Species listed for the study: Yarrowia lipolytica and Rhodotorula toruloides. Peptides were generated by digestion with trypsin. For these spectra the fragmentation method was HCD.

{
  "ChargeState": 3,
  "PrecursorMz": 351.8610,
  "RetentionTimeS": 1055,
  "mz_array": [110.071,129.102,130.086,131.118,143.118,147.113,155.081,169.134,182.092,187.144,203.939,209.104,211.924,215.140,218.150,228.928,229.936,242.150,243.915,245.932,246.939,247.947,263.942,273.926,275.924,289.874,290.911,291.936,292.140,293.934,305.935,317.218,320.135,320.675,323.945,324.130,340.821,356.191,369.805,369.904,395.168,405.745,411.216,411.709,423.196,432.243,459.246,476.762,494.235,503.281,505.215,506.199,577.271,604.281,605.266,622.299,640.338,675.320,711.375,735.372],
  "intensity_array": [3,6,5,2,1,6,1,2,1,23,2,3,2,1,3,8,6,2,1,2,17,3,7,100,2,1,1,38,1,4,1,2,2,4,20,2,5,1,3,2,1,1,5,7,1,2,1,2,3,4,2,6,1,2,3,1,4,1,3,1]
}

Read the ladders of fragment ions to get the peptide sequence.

A neutral mass of 1052.561 Da follows from the precursor at m/z 351.8610 with charge 3+.

y-ion ladder, read starting at the C-terminus, from H2O plus a proton (19.018):
y1 147.113: +128.095 = K
y2 218.150: +71.037 = A
y3 317.218: +99.068 = V
y4 432.243: +115.025 = D
y5 503.281: +71.038 = A
y6 640.338: +137.057 = H
y7 711.375: +71.037 = A
Taking the last y ion from MH+ leaves 342.19 = a gap that fits R + W (order open)

Putting the steps together: <gap 342.19>AHADVAK. This is not a full sequence.

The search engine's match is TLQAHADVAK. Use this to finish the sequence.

The gap of 342.19 is TLQ, calculated 342.190.
The whole peptide comes to 1052.561 Da, against 1052.561 measured.

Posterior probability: 0.99
Labelled peaks: 110.07 immonium H, 129.10 y1-H2O, 130.09 y1-NH3, 147.11 y1, 187.14 a2, 215.14 b2, 218.15 y2, 317.22 y3, 320.68 y6++, 324.13 int(HAD), 356.19 y7++, 395.17 int(AHAD), 411.22 y8-H2O++, 411.71 y8-NH3++, 423.20 int(HADV), 432.24 y4, 476.76 y9++, 503.28 y5, 640.34 y6, 711.38 y7